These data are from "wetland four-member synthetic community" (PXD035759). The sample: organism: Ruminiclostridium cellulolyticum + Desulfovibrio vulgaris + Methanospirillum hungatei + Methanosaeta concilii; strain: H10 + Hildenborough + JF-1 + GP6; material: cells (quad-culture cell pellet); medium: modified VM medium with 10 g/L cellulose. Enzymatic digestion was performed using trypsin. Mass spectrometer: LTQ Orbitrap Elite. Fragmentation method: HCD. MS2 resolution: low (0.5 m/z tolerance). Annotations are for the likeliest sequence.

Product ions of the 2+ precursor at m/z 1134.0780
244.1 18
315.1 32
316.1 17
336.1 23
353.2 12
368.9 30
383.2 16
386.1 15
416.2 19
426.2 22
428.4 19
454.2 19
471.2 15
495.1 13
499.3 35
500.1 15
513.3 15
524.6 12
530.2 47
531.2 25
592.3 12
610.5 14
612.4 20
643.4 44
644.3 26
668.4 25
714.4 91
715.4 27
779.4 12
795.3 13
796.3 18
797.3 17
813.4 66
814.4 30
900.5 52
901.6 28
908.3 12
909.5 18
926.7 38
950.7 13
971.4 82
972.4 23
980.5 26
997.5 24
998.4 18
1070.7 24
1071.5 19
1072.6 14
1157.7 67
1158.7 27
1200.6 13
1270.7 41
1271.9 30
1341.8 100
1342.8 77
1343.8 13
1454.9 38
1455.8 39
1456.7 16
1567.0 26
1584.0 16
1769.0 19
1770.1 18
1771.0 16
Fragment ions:
y4: 416.2
y5 +N: 530.2
y6 +L: 643.4
y7 +A: 714.4
y9 +SV: 900.5
y10 +A: 971.4
y11 +V: 1070.7
y12 +S: 1157.7
y13 +L: 1270.7
y14 +A: 1341.8
y15 +I: 1454.9
y18 +GEQ: 1769.0
b4: 428.4
b5 +A: 499.3
b9: 926.7
b10 +A: 997.5
y5-NH3: 513.3
b7-NH3: 668.4
b8-H2O: 795.3
b8-NH3: 796.3
b9-H2O: 908.3
b9-NH3: 909.5
b10-NH3: 980.5
a5: 471.2
y8 or b8: 813.4
b5 isotope: 500.1
y7 isotope: 715.4
y9 isotope: 901.6
y10 isotope: 972.4
b10 isotope: 998.4
y11 isotope: 1071.5
y12 isotope: 1158.7
y13 isotope: 1271.9
y14 isotope: 1342.8
y15 isotope: 1455.8
y18 isotope: 1770.1
Peptide: LANEAGEQIALSVASVALNDD[-18.0106]GK [50%]; alternatively LANEAGEQIALSVASVALND[-18.0106]DGK [40%]
Organism: Ruminiclostridium cellulolyticum